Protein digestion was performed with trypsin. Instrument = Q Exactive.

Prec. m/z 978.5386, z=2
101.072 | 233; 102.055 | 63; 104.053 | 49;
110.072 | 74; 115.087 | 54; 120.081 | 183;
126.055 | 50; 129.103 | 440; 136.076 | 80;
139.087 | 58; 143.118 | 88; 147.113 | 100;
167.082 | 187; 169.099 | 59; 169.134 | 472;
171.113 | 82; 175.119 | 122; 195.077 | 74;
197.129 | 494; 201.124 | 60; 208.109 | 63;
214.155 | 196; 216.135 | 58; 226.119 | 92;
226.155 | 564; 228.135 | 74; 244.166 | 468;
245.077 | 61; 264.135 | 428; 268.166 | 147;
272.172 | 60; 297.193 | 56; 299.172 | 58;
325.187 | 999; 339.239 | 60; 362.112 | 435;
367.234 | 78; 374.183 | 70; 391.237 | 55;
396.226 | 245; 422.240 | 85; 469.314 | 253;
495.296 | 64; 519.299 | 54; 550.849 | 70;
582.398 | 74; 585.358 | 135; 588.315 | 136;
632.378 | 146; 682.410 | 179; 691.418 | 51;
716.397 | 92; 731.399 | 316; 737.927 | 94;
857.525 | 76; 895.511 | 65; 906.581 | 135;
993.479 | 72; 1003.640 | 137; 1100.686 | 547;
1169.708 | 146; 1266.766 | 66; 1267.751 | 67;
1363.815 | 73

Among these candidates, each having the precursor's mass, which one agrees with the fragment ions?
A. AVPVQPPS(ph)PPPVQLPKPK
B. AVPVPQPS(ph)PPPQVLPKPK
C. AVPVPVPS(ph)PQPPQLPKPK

A; AVPVQPPS(ph)PPPVQLPKPK. b and y ions matched to peaks: 13 for A, 11 for B and 7 for C.

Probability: 99%
Annotated peaks: 325.187 (int PVQ), 226.155 (y2-H2O), 1100.686 (y10), 244.166 (y2), 129.103 (y1-H2O), 362.112 (int PPS(ph)), 731.399 (y13++), 469.314 (y4), 101.072 (imm(Q)), 682.410 (y13-H3PO4++), 268.166 (b3), 632.378 (int PPPVQL), 1169.708 (y11-H3PO4), 1003.640 (y9), 906.581 (y8), 585.358 (y11-H3PO4++), 147.113 (y1), 143.118 (a2), 422.240 (int PVQP), 171.113 (b2), 367.234 (b4), 582.398 (y5), 1363.815 (y13-H3PO4), 550.849 (y10++), 1266.766 (y12-H3PO4), 495.296 (b5), 339.239 (a4), 391.237 (int PPPV)